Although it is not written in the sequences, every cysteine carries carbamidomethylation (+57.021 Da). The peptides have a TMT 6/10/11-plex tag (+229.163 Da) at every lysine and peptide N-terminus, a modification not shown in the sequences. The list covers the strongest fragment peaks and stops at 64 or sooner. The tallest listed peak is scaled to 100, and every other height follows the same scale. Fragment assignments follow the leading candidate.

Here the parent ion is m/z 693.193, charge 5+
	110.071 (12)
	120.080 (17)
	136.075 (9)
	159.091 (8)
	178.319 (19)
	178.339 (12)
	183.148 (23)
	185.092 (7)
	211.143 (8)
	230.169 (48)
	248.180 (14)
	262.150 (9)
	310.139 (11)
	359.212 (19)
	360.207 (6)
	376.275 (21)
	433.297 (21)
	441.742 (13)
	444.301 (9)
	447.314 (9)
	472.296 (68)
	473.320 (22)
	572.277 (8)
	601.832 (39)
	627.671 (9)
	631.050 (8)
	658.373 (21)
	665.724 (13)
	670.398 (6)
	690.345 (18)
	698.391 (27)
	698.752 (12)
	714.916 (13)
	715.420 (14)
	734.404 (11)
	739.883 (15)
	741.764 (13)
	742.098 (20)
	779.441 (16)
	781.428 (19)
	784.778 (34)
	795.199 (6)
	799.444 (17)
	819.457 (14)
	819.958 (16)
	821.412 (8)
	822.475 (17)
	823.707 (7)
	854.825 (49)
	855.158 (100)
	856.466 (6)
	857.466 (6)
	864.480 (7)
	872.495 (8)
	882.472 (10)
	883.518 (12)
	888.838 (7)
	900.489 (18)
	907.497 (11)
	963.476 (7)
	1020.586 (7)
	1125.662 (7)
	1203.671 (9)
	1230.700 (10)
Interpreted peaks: imm(F) (120.08), whole tag (230.17), b1 (359.21), y1 (376.28), a2 (444.30), b2 (472.30), y11^3 (665.72), a4 (670.40), b4 (698.39), y12^3 (698.75), int. EEVK (715.42), y8^2 (734.40), y13^3 (741.76), y13^3 M+1 (742.10), b5-H2O (781.43), y14^3 (784.78), b5 (799.44), y10^2 (819.46), y10^2 M+1 (819.96), y15^3 (822.48), y16^3 (854.83), y16^3 M+1 (855.16), a6 (872.50), b6-H2O (882.47), b6 (900.49), y6 (963.48)
Proposed peptides:
1. EIPETTPIEEVKGLFKSENCPK (prob. 0.99)
Elemental formula: C144[13C]16H261N31[15N]4O46S; Intensity explained: 57%; Protein: La-related protein 4 (LARP4, Q71RC2); Order taken from the database: P3-E4, G13-L14, F15-K16, S17-P21

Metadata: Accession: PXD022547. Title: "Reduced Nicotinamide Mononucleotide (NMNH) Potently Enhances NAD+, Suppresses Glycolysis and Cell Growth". Material from Homo sapiens was analysed. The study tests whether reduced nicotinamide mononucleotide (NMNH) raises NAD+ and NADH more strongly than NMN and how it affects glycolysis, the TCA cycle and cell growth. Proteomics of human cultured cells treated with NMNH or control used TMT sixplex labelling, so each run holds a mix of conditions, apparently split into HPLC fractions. The sample: material: cultured cells. The protease here was trypsin. Fragment spectra were generated by HCD and measured on Orbitrap Fusion Lumos.